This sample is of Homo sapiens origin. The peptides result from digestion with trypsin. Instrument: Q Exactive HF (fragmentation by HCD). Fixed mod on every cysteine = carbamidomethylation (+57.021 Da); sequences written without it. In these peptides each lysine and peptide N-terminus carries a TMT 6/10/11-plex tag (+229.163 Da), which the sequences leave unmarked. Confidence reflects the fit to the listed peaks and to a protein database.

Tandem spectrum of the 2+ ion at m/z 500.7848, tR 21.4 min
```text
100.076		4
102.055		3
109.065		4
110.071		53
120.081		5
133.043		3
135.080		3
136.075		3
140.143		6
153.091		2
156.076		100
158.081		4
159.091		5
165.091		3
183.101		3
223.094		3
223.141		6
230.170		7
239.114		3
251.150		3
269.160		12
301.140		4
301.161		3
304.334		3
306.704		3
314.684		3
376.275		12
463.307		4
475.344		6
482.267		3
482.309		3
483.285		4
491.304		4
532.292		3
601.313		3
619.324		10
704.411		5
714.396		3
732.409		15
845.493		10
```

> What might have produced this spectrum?
SSQSLLH - good

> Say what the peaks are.
ion	m/z
y1	156.08
y2	269.16
b3	532.29
b4	619.32
b5	732.41
b6	845.49
y2-H2O	251.15
b4-H2O	601.31
b5-H2O	714.40
a5	704.41
immonium H	110.07
tag ion	230.17

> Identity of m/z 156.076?
The identity of the m/z 156.076 peak is y1: the last residue (H), charge 1+.